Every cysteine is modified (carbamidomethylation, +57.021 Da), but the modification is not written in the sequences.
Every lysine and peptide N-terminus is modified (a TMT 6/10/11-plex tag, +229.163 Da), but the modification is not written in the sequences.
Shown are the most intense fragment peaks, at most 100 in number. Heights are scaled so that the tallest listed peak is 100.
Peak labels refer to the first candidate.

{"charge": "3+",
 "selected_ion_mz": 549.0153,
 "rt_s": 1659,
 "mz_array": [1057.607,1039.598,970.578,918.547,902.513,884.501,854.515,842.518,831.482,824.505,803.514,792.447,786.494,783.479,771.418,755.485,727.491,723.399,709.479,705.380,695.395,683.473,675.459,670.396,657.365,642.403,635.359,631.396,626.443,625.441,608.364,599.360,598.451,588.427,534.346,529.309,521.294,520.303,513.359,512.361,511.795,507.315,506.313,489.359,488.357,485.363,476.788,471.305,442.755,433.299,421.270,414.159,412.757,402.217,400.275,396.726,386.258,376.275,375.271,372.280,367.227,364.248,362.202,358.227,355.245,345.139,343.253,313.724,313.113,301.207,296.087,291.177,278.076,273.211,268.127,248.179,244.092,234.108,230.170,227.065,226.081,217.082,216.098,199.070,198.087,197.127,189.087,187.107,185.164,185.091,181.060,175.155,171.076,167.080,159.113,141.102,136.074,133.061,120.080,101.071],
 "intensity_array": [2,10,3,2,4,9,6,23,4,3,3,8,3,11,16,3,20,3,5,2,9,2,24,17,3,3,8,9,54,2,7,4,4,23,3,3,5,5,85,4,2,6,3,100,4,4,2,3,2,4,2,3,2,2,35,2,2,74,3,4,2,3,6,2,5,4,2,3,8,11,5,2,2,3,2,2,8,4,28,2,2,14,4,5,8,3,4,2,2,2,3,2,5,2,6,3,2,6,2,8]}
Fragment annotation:
- Imm-Q, 101.071
- int(SV-CO), 159.113
- int(SV), 187.107
- int(TD-CO), 189.087
- int(QS-H2O), 198.087
- int(TD-H2O), 199.070
- int(QS), 216.098
- int(TD), 217.082
- cleaved tag, 230.170
- int(DQ), 244.092
- a1, 273.211
- b1, 301.207
- int(TDQ), 345.139
- a2, 372.280
- y1, 376.275
- b2, 400.275
- a3, 485.363
- y2, 489.359
- b3, 513.359
- y3, 588.427
- a4, 598.451
- b4, 626.443
- y4, 675.459
- b5-H2O, 709.479
- b5, 727.491
- y5-NH3, 786.494
- y5, 803.514
- b6-H2O, 824.505
- b6, 842.518
- y6, 918.547
- b7, 970.578
- b8-H2O, 1039.598
- b8, 1057.607
Shortlist:
1. AVLITDQSVLK	99%
PTMs: only the fixed ones
Monoisotopic mass: 1644.0228 Da
Bonds covered: 10 of 10
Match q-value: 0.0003
Neutral mass: 1644.024 Da
Order not shown by the fragments: none
Likely also present: LYEPVAIPTGK, 3+, precursor 549.34. Ions: y2 433.299, b2 506.313, y3 534.346, y4 631.396, b3 635.359, b5 831.482, b6 902.513

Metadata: The sample comes from Gallus gallus. Recorded for this sample: strain: specific-pathogen-free chicken; material: bursa of Fabricius; fraction: 8. Peptides were generated by digestion with trypsin. Acquisition: HCD on Q Exactive Plus.